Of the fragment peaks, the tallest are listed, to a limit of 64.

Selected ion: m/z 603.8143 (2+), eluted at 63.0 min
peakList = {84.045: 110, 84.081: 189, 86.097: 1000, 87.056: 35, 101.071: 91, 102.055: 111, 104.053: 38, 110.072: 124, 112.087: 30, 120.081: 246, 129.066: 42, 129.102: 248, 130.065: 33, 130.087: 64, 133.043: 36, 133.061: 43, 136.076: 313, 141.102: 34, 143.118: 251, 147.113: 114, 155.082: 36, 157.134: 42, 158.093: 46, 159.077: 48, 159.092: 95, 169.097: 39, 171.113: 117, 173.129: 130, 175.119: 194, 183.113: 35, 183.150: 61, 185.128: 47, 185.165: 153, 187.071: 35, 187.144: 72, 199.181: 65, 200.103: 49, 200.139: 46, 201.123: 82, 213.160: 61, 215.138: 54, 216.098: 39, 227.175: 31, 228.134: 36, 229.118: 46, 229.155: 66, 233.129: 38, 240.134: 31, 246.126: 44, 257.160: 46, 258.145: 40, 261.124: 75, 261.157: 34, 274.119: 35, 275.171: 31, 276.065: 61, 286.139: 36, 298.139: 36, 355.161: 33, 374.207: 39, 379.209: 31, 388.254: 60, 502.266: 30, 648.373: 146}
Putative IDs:
#1 GLDC(cam)IPYLQK (99%)
Precursor mass error: +2.2 ppm
Explained intensity: 52%
Bond coverage: 6 of 9
Protein: Uncharacterized protein (PANT1444_LOCUS2734, A0A7S0HEA5)
Protein's organism: Phaeocystis antarctica
Precursor neutral mass: 1205.614 Da
Residues whose order the peaks leave open: G1-L2, C4-I5, P6-Y7
Labelled peaks:
- 84.045: Imm-Q-17
- 84.081: Imm-K-17
- 86.097: Imm-L/I
- 101.071: Imm-Q
- 129.102: y1-18
- 130.087: y1-17
- 133.043: Imm-C(cam)
- 136.076: Imm-Y
- 143.118: a2
- 147.113: y1
- 171.113: b2
- 257.160: y2-18
- 258.145: a3
- 275.171: y2
- 286.139: b3
- 374.207: internal IPY
- 388.254: y3
- 502.266: internal PYLQ
- 648.373: y5

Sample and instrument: Source species: Phaeocystis antarctica. Tryptic digests of culture proteins; trap and C18 reverse-phase nano-LC (140 min gradient) on a Q Exactive Orbitrap, data-dependent top-10 MS2, label-free. The proteins had been digested by trypsin. Measurements were performed with Q Exactive as the instrument.